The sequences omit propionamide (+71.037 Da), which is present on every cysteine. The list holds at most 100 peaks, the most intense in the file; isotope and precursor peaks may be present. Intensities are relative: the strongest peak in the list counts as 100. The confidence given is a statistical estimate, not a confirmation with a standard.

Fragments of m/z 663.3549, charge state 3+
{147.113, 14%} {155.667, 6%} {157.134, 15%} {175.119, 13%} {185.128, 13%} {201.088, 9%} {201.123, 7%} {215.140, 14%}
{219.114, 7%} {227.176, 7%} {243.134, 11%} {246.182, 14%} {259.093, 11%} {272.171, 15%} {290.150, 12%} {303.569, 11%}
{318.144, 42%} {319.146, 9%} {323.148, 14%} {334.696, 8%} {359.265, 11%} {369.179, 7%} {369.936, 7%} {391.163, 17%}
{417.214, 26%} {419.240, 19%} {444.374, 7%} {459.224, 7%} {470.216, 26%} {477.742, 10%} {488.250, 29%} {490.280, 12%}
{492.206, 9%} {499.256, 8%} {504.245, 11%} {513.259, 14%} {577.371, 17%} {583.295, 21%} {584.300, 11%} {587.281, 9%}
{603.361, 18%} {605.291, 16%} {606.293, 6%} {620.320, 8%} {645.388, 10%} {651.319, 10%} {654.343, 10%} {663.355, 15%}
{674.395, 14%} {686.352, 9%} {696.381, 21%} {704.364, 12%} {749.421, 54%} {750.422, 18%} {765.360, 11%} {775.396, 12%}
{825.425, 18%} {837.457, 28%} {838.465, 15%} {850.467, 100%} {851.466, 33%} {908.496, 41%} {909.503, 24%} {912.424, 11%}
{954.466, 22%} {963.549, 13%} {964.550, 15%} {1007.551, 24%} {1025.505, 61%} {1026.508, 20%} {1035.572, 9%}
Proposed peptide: GQHFILEEAITGDFALVK
Assignment confidence: 0.99
Modified residues: none; Theoretical neutral mass: 1987.0415 Da; Error: +0.7 ppm; Matched intensity: 56%; Bonds covered: 13 of 17; From protein: Succinyl-CoA:3-ketoacid-coenzyme A transferase (OXCT1, A0A3Q1LIX4); Neutral mass: 1987.043 Da
Ions assigned:
y1 147.113
int. AI-CO 157.134
int. AI 185.128
int. EA 201.088
int. IT 215.140
int. FA 219.114
int. IL 227.176
int. LE 243.134
y2 246.182
int. EE 259.093
b3 323.148
y3 359.265
int. GDFA 391.163
b4 470.216
b8^2 477.742
b9-H2O^2 504.245
b9^2 513.259
y5 577.371
b5 583.295
b5+i 584.300
b11^2 620.320
prec^3 663.355
y6-H2O 674.395
b6 696.381
y7 749.421
y7+i 750.422
b7 825.425
y8 850.467
y8+i 851.466
b8 954.466
y9 963.549
y9+i 964.550
b9 1025.505
b9+i 1026.508

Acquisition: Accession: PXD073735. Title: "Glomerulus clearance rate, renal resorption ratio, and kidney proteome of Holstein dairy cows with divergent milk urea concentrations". This sample is of Bos taurus origin. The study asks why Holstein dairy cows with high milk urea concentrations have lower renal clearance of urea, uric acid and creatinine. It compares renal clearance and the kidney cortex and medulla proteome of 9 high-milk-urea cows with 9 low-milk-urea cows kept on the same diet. Protease: trypsin. The mass spectrometer used for acquisition was Q Exactive HF.